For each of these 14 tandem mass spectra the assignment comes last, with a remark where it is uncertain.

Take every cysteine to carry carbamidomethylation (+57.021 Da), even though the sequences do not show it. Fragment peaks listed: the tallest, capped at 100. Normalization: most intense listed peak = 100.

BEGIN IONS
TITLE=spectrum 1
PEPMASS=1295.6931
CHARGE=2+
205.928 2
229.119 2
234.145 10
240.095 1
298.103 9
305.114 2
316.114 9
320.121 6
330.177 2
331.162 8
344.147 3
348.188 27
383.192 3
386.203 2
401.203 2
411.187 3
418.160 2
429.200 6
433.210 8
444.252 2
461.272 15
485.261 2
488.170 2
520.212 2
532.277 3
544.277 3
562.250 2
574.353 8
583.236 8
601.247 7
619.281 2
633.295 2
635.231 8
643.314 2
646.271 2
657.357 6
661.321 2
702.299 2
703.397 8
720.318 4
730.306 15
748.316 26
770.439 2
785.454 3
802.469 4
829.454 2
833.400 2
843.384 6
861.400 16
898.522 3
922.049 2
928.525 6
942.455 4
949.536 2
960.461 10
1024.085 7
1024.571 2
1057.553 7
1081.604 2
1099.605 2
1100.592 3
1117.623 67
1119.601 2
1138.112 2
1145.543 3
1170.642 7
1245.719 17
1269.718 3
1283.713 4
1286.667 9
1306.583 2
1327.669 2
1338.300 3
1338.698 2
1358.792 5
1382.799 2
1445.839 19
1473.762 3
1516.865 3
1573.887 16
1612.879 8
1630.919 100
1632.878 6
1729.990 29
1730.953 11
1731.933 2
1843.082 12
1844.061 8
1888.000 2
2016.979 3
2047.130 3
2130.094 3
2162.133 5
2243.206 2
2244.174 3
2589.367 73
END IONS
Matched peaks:
- y2+ +SK, 234.15
- y3+ +N, 348.19
- y4+ +I, 461.27
- y5+ +I, 574.35
- y6+ +E, 703.40
- y7+ +V, 802.47
- y8+ +F, 949.54
- y10+ +PA, 1117.62
- y11+ +K, 1245.72
- y12+ +L, 1358.79
- y13+ +S, 1445.84
- y14+ +A, 1516.87
- y15+ +G, 1573.89
- y16+ +G, 1630.92
- y17+ +V, 1729.99
- y18+ +L, 1843.08
- y18++, 922.05
- y20+ +GF, 2047.13
- y20++, 1024.09
- y21++ +D, 1081.60
- b3+ +EAD, 316.11
- b4+ +I, 429.20
- b6+ +DG, 601.25
- b7+ +F, 748.32
- b8+ +L, 861.40
- b9+ +V, 960.46
- b12+ +GGA, 1145.54
- b15+ +SLK, 1473.76
- b19+, 1888.00
- b21+ +EI, 2130.09
- b22+ +I, 2243.21
- y3-H2O+, 330.18
- y3-NH3+, 331.16
- y4-NH3+, 444.25
- y7-NH3+, 785.45
- y10-H2O+, 1099.61
- y10-NH3+, 1100.59
- y16-H2O+, 1612.88
- b3-H2O+, 298.10
- b4-H2O+, 411.19
- b6-H2O+, 583.24
- b7-H2O+, 730.31
- b8-H2O+, 843.38
- b9-H2O+, 942.46
- b14-H2O+, 1327.67
- a4+, 401.20
- a7+, 720.32
- a8+, 833.40
- parent-H2O++, 1286.67
- int. DI, 229.12
- int. DID, 344.15
- int. IDGF, 433.21
- int. PAFVE, 544.28
- int. PAFVEI, 657.36
Best candidate: EADIDGFLVGGASLKPAFVEIINSK
Confidence in the match: firm, 99%

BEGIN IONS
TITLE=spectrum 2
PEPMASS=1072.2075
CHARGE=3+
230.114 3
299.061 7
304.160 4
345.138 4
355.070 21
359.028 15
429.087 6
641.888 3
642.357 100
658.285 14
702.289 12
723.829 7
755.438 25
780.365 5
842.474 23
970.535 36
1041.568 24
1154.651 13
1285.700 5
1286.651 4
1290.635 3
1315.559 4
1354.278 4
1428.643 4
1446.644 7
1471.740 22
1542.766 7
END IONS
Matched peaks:
- y2+ +ER, 304.16
- y5+ +PQL, 642.36
- y6+ +L, 755.44
- y7+ +S, 842.47
- y8+ +Q, 970.54
- y9+ +A, 1041.57
- y10+ +L, 1154.65
- y11+ +M, 1285.70
- y13+ +GE, 1471.74
- y14+ +A, 1542.77
- b2+ +TQ, 230.11
- b3+ +D, 345.14
- b6+ +EEV, 702.29
- b14+, 1446.64
- b13-H2O+, 1315.56
- b14-H2O+, 1428.64
Best candidate: TQDEEVGDGTTTVIILAGEMLAQSLPQLER
Confidence in the match: good, 90%

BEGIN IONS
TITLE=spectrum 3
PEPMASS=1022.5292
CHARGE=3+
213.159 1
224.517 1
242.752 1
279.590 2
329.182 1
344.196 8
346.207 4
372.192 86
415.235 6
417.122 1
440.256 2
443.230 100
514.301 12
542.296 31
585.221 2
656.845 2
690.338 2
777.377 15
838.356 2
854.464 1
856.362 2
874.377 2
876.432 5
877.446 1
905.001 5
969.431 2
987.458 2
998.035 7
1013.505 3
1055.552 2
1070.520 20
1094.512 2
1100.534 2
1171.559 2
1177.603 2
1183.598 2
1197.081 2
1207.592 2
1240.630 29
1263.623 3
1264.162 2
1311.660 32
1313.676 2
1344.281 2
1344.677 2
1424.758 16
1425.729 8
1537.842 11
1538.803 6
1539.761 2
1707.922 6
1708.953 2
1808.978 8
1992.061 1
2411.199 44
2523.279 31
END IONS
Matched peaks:
- y3+ +QAK, 346.21
- y7+, 690.34
- y8+ +S, 777.38
- y9+ +V, 876.43
- y10+ +H, 1013.51
- y11+ +G, 1070.52
- y12+ +I, 1183.60
- y13+ +G, 1240.63
- y14+ +A, 1311.66
- y15+ +L, 1424.76
- y16+ +L, 1537.84
- y18+ +GL, 1707.92
- y18++, 854.46
- y19+ +T, 1808.98
- y19++, 905.00
- y21++ +SV, 998.04
- y22++ +D, 1055.55
- y24++ +DE, 1177.60
- y25+ +G, 2411.20
- b3+ +[-17.0265]-QFL, 372.19
- b4+ +A, 443.23
- b5+ +V, 542.30
- y3-NH3+, 329.18
- y25-H2O++, 1197.08
- a3+, 344.20
- a4+, 415.24
- a5+, 514.30
- int. VI, 213.16
- int. GDED, 417.12
Best candidate: [-17.0265]-QFLAVIGDEDSVTGLLLAGIGHVSTGADQAK
Confidence in the match: firm, 99%

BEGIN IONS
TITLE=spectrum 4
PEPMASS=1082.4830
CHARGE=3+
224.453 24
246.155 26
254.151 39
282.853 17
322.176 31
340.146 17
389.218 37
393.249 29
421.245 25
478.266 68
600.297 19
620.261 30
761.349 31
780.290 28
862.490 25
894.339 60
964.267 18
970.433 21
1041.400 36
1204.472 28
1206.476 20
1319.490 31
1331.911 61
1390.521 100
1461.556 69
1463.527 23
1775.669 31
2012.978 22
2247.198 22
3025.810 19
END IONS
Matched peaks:
- y2+ +AR, 246.16
- y6+, 620.26
- y7+ +C, 780.29
- y8+ +N, 894.34
- y9+ +F, 1041.40
- y10+ +Y, 1204.47
- y11+ +D, 1319.49
- y12+ +A, 1390.52
- b4-H2O+, 389.22
- int. PVG, 254.15
Best candidate: [-17.0265]-QVPVGYSAADVASNRKQTADYFNCGSDDAR
Confidence in the match: good, 90%

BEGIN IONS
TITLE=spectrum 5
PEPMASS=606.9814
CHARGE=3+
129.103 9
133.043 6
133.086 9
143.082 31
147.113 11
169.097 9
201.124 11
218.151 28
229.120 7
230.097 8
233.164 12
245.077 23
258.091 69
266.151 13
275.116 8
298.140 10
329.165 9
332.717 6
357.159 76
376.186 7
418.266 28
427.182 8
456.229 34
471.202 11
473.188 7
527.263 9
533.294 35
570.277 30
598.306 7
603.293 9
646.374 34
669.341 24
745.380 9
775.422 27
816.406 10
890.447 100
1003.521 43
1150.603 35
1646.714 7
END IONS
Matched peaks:
- y1+ +K, 147.11
- y2+ +A, 218.15
- y4+ +SI, 418.27
- y5+ +D, 533.29
- y6+ +L, 646.37
- y7+ +E, 775.42
- y8+ +D, 890.45
- y10+ +FL, 1150.60
- b2+ +AA, 143.08
- b5+ +APC, 471.20
- b6+ +V, 570.28
- b7+ +V, 669.34
- b8+ +F, 816.41
- y1-H2O+, 129.10
- y2-NH3+, 201.12
- int. AP, 169.10
- int. LD, 229.12
- int. PC-CO, 230.10
- int. DE, 245.08
- int. PC, 258.09
- int. PCV, 357.16
- int. FLD, 376.19
- int. PCVV, 456.23
- int. DELD, 473.19
- int. PCVVF, 603.29
- Imm-C(cam), 133.04
Best candidate: AAAPCVVFLDELDSIAK
Confidence in the match: firm, 99%

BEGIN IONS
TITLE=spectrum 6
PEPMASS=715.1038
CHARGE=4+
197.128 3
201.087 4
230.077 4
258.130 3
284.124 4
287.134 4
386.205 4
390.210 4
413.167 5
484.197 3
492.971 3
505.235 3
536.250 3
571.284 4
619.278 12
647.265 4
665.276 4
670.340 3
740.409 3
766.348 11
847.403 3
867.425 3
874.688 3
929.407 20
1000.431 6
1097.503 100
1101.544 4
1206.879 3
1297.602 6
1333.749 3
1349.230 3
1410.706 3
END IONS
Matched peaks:
- y3+ +SQR, 390.21
- y4+ +D, 505.24
- y5+ +N, 619.28
- y6+ +F, 766.35
- y7+ +Y, 929.41
- y8+ +A, 1000.43
- y9+ +P, 1097.50
- y11+ +TV, 1297.60
- y12+ +I, 1410.71
- b6+, 665.28
- b3-H2O+, 284.12
- b4-H2O+, 413.17
- b5-H2O+, 484.20
- b6-H2O+, 647.27
- int. VP, 197.13
- int. AE, 201.09
- int. ND, 230.08
- int. TNA, 287.13
- int. AVTN, 386.21
Best candidate: ETAEAYLGGAVTNAVITVPAYFNDSQR
Confidence in the match: good, 90%

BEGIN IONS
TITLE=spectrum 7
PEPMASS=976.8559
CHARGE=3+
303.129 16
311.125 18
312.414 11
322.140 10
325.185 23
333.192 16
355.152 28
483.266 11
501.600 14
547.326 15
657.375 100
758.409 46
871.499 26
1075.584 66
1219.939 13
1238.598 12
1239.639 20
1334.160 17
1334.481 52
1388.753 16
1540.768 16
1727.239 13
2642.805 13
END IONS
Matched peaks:
- y2+ +WK, 333.19
- y5+ +PNL, 657.38
- y6+ +T, 758.41
- y9+ +GFL, 1075.58
- y13+, 1540.77
- b8+, 871.50
- b13+, 1388.75
- int. SNT, 303.13
- int. TYG, 322.14
- int. PNL, 325.19
Best candidate: TLENTLKATFVAVSNTYGFLTPNLWK
Confidence in the match: tentative, 60%
Other possibilities: anything else, tentative, 40%

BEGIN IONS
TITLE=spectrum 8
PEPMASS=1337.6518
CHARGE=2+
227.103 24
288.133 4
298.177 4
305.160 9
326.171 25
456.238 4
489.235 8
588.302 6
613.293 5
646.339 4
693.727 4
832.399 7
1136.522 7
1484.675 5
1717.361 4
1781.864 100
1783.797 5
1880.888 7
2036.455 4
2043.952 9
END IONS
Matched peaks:
- y6+, 646.34
- y8+ +AD, 832.40
- y13+, 1484.68
- y16+ +PTV, 1781.86
- y17+ +V, 1880.89
- y18+ +Y, 2043.95
- b3-H2O+, 288.13
- b6-H2O+, 613.29
- int. PE, 227.10
- int. PEV, 326.17
- int. PEVY, 489.24
- int. PEVYV, 588.30
Best candidate: GTFPEVYVPTVFENYVADVEVDGK
Confidence in the match: tentative, 60%
Other possibilities: anything else, tentative, 40%

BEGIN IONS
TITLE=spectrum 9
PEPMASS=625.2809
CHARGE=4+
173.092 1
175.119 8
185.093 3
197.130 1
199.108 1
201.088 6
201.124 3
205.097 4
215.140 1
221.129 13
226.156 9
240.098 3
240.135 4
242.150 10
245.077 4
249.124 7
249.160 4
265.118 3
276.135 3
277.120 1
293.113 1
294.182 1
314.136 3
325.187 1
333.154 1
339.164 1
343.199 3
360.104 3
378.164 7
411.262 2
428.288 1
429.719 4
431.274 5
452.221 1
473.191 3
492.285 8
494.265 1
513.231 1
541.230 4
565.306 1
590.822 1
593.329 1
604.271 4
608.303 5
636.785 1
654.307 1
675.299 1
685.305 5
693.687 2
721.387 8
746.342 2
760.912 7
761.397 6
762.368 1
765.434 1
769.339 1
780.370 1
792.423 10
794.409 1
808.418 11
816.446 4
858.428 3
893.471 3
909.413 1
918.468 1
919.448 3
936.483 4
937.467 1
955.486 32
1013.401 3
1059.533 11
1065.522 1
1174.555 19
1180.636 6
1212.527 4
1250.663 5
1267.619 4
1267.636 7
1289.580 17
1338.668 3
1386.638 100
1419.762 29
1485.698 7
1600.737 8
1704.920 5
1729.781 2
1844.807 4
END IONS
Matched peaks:
- y1+ +R, 175.12
- y3+ +QK, 431.27
- y6+ +NRD, 816.45
- y8+ +NE, 1059.53
- y9+ +D, 1174.56
- y10+ +D, 1289.58
- y11+ +P, 1386.64
- y12+ +V, 1485.70
- y13+ +D, 1600.74
- y14+ +E, 1729.78
- y15+ +D, 1844.81
- b2+ +TF, 249.12
- b3+ +E, 378.16
- b4+ +Y, 541.23
- b5+ +L, 654.31
- b6+ +D, 769.34
- b8+ +ED, 1013.40
- y10-NH3++, 636.79
- y11-NH3++, 685.31
- a2+, 221.13
- a4+, 513.23
- int. VP, 197.13
- int. DE, 245.08
- int. EY-CO, 265.12
- int. FE, 277.12
- int. EY, 293.11
- int. DED, 360.10
- int. LDED, 473.19
Best candidate: TFEYLDEDVPDDNENRDQKR
Confidence in the match: firm, 99%

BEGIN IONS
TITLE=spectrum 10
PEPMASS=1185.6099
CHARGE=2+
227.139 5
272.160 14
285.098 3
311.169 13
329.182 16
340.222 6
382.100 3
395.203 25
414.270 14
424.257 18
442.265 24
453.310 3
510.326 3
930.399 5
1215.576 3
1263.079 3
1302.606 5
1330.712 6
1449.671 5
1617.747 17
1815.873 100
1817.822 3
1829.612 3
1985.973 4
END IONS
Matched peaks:
- y3+ +GYR, 395.20
- y7+, 930.40
- y10+ +TAL, 1215.58
- y11+ +S, 1302.61
- y12+ +F, 1449.67
- y16+, 1815.87
- y18+ +GI, 1985.97
- b3+ +SAL, 272.16
- b5+ +LG, 442.27
- b5-H2O+, 424.26
- a5+, 414.27
Best candidate: SALLGIPTPAFSTALSWFDGYR
Confidence in the match: good, 90%

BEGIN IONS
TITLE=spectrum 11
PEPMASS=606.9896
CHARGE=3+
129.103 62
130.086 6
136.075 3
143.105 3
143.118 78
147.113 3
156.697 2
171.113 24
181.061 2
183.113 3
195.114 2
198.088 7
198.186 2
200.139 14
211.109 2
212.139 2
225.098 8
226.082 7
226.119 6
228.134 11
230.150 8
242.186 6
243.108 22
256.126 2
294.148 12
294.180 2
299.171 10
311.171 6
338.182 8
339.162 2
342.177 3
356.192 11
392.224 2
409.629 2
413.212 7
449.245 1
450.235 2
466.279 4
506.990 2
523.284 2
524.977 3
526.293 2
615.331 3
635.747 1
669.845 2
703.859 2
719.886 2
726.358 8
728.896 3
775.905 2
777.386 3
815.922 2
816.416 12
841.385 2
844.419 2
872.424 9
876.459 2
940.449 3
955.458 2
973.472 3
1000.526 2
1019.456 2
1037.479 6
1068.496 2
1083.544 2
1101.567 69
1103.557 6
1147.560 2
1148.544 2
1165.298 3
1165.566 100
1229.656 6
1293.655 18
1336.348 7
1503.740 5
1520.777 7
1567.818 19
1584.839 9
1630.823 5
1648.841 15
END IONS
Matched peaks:
- y1+ +K, 147.11
- y2+ +M[+15.9949], 294.15
- y5+ +RFE, 726.36
- y6+ +D, 841.39
- y7+ +V, 940.45
- y8+ +Q, 1068.50
- y9+ +P, 1165.57
- y10+ +K, 1293.66
- y12+ +NI, 1520.78
- y13+ +Q, 1648.84
- b2+ +AV, 171.11
- b3+ +Q, 299.17
- b4+ +N, 413.21
- b5+ +I, 526.29
- y1-H2O+, 129.10
- y1-NH3+, 130.09
- y2-CH4SO+, 230.15
- y6-CH4SO+, 777.39
- y7-CH4SO+, 876.46
- y9-CH4SO+, 1101.57
- y9-H2O+, 1147.56
- y9-NH3+, 1148.54
- y10-CH4SO+, 1229.66
- y12-NH3+, 1503.74
- y13-CH4SO+, 1584.84
- y13-H2O+, 1630.82
- y13-H2O++, 815.92
- y13-NH3++, 816.42
- a2+, 143.12
- int. VQ-CO, 200.14
- int. PQ, 226.12
- int. VQ, 228.13
- int. IK, 242.19
- int. QN, 243.11
- int. VQN, 342.18
- int. QNI, 356.19
Best candidate: AVQNIKPQVDRFEM[+15.9949]K
Confidence in the match: firm, 99%

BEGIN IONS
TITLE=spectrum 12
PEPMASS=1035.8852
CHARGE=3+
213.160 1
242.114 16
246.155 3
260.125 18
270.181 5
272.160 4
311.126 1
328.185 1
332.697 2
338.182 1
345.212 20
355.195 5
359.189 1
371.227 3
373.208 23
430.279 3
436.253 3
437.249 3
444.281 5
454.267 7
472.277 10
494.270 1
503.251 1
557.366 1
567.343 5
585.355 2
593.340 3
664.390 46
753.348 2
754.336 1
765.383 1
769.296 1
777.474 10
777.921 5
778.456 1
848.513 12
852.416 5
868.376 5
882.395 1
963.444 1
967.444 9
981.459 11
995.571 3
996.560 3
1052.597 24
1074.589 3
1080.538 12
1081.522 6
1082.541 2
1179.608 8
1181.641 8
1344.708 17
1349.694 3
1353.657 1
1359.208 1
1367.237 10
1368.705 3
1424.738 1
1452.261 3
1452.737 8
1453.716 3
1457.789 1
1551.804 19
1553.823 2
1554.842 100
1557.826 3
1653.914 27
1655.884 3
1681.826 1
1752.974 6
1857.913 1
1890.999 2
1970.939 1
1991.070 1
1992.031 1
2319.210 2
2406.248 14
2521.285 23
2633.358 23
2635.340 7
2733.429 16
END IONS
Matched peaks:
- y2+ +AR, 246.16
- y4+ +AI, 430.28
- y5+ +H, 567.34
- y6+ +P, 664.39
- y6++, 332.70
- y7+ +L, 777.47
- y8+ +A, 848.51
- y9+ +F, 995.57
- y10+ +G, 1052.60
- y11+ +E, 1181.64
- y12+ +Y, 1344.71
- y13+ +I, 1457.79
- y14+ +P, 1554.84
- y14++, 777.92
- y15+ +V, 1653.91
- y16+ +V, 1752.97
- y18+ +TH, 1991.07
- y22+, 2319.21
- y23+ +S, 2406.25
- y24+ +D, 2521.29
- y26+ +VL, 2733.43
- y26++, 1367.24
- y28++ +GI, 1452.26
- b3+ +TTG, 260.13
- b4+ +I, 373.21
- b5+ +V, 472.28
- b6+ +L, 585.36
- b14+, 1353.66
- b15+ +V, 1452.74
- b16+ +V, 1551.80
- b3-H2O+, 242.11
- b4-H2O+, 355.20
- b5-H2O+, 454.27
- a4+, 345.21
- a5+, 444.28
- a6+, 557.37
- a15+, 1424.74
- int. IV, 213.16
- int. GIV, 270.18
- int. TGI, 272.16
- int. VLD, 328.19
- int. VTH, 338.18
- int. TGIV, 371.23
- int. VTHV, 437.25
- int. PIYE, 503.25
Best candidate: TTGIVLDSGDGVTHVVPIYEGFALPHAIAR
Confidence in the match: firm, 99%

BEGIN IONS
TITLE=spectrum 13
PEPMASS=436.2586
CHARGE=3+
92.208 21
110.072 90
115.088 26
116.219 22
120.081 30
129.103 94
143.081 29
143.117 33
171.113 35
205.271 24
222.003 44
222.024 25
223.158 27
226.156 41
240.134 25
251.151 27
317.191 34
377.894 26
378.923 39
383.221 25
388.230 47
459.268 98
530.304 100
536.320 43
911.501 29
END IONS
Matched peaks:
- y3+ +AAR, 317.19
- y4+ +A, 388.23
- y5+ +A, 459.27
- y6+ +A, 530.30
- y11+, 911.50
- b2+ +VA, 171.11
- a2+, 143.12
- int. PAA, 240.13
- int. PKPAAA, 536.32
Best candidate: VAPKPAAAAAAAAAR
Confidence in the match: good, 90%

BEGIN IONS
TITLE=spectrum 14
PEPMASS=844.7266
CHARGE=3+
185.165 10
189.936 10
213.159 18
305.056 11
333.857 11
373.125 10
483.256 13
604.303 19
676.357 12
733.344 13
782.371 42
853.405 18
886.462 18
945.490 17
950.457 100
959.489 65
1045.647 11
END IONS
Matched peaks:
- y7+, 782.37
- y8+ +A, 853.41
- y9+ +P, 950.46
- b2+ +VL, 213.16
- b5+ +FED, 604.30
- b8+ +LVE, 945.49
- y9-CH4SO+, 886.46
- a2+, 185.17
Best candidate: VLFEDLVEYEDETPATTSQM[+15.9949]AK
Confidence in the match: good, 90%

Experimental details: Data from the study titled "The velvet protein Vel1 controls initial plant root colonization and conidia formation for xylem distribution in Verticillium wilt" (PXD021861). Species: Verticillium dahliae JR2. The peptides result from digestion with trypsin. Note that the instrument was Q Exactive HF. Fragments with a clear isotope pattern were recalculated as singly charged ions.